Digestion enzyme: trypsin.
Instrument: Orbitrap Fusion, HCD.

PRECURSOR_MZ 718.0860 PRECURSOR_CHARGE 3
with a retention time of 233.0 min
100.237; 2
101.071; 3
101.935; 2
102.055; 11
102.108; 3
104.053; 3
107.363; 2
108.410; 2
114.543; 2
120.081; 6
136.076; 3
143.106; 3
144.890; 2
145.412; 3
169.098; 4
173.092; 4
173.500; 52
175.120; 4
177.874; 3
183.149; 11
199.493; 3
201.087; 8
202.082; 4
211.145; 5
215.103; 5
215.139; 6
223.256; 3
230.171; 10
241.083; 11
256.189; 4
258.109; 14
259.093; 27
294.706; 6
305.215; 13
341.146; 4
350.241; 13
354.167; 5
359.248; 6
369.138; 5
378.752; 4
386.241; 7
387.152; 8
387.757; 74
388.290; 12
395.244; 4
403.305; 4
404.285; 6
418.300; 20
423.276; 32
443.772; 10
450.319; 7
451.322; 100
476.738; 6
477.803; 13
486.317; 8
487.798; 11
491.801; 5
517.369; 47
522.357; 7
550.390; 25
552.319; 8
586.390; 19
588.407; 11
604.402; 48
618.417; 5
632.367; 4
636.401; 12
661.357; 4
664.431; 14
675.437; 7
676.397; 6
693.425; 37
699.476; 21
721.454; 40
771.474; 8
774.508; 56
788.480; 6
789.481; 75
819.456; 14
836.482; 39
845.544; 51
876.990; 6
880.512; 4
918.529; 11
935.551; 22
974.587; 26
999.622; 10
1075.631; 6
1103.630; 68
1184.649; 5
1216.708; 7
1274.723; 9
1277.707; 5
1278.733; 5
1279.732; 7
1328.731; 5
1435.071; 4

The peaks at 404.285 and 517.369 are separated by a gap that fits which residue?
The spacing of 113.084 matches leucine or isoleucine (L/I), whose residue mass is 113.084.

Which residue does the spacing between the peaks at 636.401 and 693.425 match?
That is a gap of 57.024, so it matches glycine (G) (residue mass 57.021).

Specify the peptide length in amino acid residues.
15 amino acid residues.

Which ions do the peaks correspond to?
y1 = 451.322; y2 = 522.357; y3 = 636.401; y4 = 693.425; b1 = 404.285; b2 = 517.369; b3 = 588.407; b4 = 675.437; b5 = 789.481; b7 = 999.622; y4-NH3 = 676.397; y5-NH3²⁺ = 395.244; b5-H2O = 771.474; b10-H2O = 1328.731; imm(E) = 102.055; imm(M) = 104.053; tag ion = 305.215

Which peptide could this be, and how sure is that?
(tmtpro)-VLASNPIMESIGNAK(tmtpro)
P(correct): 90%
Other candidates: none found

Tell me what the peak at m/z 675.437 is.
What appears at m/z 675.437 is b4, namely the first 4 residues (VLAS), charge 1+.

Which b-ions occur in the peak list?
b1, b2, b3, b4, b5 and b7.